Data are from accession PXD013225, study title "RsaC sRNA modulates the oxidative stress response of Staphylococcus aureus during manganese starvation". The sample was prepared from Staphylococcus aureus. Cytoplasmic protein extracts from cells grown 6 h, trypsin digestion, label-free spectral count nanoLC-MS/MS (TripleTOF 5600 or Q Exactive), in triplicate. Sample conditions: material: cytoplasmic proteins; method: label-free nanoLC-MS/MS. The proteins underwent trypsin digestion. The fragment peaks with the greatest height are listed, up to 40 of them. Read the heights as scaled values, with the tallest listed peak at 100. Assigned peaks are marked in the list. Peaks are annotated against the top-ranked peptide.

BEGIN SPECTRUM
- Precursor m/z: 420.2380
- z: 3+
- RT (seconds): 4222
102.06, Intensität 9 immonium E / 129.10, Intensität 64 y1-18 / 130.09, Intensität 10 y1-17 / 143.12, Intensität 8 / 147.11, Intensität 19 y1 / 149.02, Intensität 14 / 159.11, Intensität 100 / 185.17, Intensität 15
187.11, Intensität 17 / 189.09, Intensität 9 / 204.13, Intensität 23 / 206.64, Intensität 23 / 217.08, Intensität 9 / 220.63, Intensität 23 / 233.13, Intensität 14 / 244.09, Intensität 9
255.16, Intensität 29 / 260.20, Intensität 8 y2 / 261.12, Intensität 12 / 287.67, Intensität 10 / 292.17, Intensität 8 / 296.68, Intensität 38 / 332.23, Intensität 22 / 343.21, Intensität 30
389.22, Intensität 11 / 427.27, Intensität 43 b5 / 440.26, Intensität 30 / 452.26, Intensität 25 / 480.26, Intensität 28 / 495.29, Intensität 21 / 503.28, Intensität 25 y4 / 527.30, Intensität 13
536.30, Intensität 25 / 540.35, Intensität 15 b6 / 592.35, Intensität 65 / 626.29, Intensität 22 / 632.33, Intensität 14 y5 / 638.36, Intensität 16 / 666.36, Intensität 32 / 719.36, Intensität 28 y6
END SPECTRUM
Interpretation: KAVAGLSEDQLK
Conf.: 0.98
Not ruled out: n/a
Chemical formula: C54H95N15O19; Calculated monoisotopic mass: 1257.6929 Da; Precursor mass error: -0.6 ppm; Backbone bonds with an ion: 6 of 11; Precursor neutral mass: 1257.692 Da
Likely co-fragmented peptide: SVRPPEPYKGK/3 at m/z 419.90, with b2 187.11, y2 204.13, y3 332.23, b3 343.21, b4 440.26, y4 495.29, y5 592.35, b6 666.36